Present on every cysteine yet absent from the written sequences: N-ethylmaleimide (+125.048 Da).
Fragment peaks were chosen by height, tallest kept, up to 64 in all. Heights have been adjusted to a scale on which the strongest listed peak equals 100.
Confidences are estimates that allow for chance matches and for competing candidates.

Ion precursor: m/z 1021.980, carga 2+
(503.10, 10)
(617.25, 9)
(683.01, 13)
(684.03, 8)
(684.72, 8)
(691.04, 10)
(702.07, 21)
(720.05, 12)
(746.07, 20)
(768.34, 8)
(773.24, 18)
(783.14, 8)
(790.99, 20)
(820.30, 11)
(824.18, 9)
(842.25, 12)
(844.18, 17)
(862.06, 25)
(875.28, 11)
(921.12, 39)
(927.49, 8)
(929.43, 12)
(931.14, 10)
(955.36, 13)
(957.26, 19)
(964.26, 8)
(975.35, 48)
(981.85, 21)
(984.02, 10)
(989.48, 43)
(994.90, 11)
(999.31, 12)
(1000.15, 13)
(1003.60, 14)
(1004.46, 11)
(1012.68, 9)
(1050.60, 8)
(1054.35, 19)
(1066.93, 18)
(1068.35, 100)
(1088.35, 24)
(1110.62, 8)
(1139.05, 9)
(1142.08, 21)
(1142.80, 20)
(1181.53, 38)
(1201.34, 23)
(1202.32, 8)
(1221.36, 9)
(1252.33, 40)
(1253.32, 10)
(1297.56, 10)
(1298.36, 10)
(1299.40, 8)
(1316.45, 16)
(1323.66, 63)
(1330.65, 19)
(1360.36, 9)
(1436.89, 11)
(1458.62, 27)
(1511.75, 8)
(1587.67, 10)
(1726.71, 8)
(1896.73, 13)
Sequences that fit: {"EGYEQIAAIFTETADQEK": 0.99}
Modified residues: none
Formula: C89H135N21O34
Theoretical neutral mass: 2041.9480 Da
Backbone bonds with an ion: 8 of 17
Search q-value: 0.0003
Measured neutral mass: 2041.945 Da
Residues the ladder does not order: E1-I6, T13-E17
Explained peaks: {"y6": 691.04, "b6-H2O": 702.07, "b6": 720.05, "b7-H2O": 773.24, "b7": 790.99, "y7": 820.30, "b8-H2O": 844.18, "b8": 862.06, "y8": 921.12, "b9-H2O or y17^2": 957.26, "b9": 975.35, "p-H2O^2": 1012.68, "y9": 1068.35, "y10": 1181.53, "y11": 1252.33, "y11 13C": 1253.32, "y12": 1323.66, "b17": 1896.73}

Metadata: The enzyme used for digestion was trypsin. How were the spectra acquired? On Orbitrap Fusion Lumos, using CID. Fragment m/z values are accurate only to about 0.5.